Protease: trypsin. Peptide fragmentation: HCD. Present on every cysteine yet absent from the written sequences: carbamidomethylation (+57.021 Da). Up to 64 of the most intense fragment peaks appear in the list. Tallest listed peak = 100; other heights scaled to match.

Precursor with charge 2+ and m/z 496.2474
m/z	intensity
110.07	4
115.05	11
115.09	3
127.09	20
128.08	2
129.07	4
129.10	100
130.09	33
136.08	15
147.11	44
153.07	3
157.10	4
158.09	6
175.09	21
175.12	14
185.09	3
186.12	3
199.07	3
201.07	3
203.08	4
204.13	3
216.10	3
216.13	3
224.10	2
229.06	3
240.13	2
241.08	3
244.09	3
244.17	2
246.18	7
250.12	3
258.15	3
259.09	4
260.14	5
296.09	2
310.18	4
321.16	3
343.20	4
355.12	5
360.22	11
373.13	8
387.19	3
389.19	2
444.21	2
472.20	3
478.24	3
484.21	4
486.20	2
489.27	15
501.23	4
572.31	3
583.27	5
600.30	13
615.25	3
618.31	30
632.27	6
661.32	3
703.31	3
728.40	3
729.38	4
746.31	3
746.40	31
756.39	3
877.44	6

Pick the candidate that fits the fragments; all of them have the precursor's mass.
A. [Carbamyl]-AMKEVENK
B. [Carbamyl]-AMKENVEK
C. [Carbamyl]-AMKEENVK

Candidate C, [Carbamyl]-AMKEENVK. Counting the matched b and y ions gives 6 for A, 6 for B and 10 for C.

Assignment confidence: secure
Identified fragments: b1 = 115.05, y1-H2O = 129.10, y1-NH3 = 130.09, y1 = 147.11, internal EN-CO = 216.10, internal KE-H2O = 240.13, internal EE-H2O = 241.08, internal EN = 244.09, y2 = 246.18, internal KE = 258.15, internal EE = 259.09, internal MK = 260.14, y3-NH3 = 343.20, internal EEN-H2O = 355.12, y3 = 360.22, internal EEN = 373.13, internal KEE = 387.19, internal EENV = 472.20, b4-NH3 = 486.20, y4 = 489.27, internal KEEN = 501.23, y5-H2O = 600.30, b5-NH3 = 615.25, y5 = 618.31, b5 = 632.27, y6-H2O = 728.40, y6-NH3 = 729.38, b6 = 746.31, y6 = 746.40, y7 = 877.44